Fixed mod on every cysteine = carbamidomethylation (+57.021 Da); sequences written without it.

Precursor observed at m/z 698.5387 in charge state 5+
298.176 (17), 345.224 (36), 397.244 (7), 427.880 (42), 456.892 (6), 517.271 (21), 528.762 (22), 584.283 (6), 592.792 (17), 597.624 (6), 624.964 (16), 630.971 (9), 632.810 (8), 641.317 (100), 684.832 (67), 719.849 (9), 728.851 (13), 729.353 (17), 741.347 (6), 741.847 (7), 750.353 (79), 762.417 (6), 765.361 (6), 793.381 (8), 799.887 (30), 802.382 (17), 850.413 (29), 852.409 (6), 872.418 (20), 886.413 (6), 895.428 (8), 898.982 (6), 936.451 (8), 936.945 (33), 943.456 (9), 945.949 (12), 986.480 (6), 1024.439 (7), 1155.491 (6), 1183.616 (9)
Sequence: TPVVNN(+0.98)GGGHANHSLFWTVMSPQGGGRPDGDLGR
Assignment confidence: 0.60
Other contenders: TPVVNNGGGHAN(+0.98)HSLFWTVMSPQGGGRPDGDLGR [0.15]; TPVVN(+0.98)NGGGHANHSLFWTVMSPQGGGRPDGDLGR [0.10]
These differ only in where the modification sits.
Taxon: Pseudomonas aeruginosa
Measured neutral mass: 3487.657 Da
What each peak is for the first candidate: 641.317 is y13++ | 750.353 is y15++ | 684.832 is y14++ | 427.880 is y13+++ | 345.224 is y3 | 936.945 is b18-H2O++ | 799.887 is y16++ | 850.413 is y17++ | 528.762 is y11++ | 517.271 is y5 | 802.382 is b16++ | 298.176 is b3 | 592.792 is y12++ | 729.353 is y7 | 728.851 is b15++ | 945.949 is b18++ | 943.456 is y18++ | 719.849 is b15-H2O++ | 630.971 is b18+++ | 632.810 is y13-NH3++ | 895.428 is b17++ | 793.381 is b16-H2O++ | 741.847 is y15-NH3++ | 397.244 is b4 | 584.283 is y12-NH3++ | 986.480 is b19-H2O++ | 886.413 is b17-H2O++ | 741.347 is y15-H2O++ | 852.409 is y24+++ | 456.892 is y14+++

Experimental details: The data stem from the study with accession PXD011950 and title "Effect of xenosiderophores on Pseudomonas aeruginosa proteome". The sample comes from Pseudomonas aeruginosa PAO1. Recorded for this sample: strain: PAO1; material: cell lysate; medium: iron-starvation medium. The protease used was trypsin. Acquisition instrument: Q Exactive.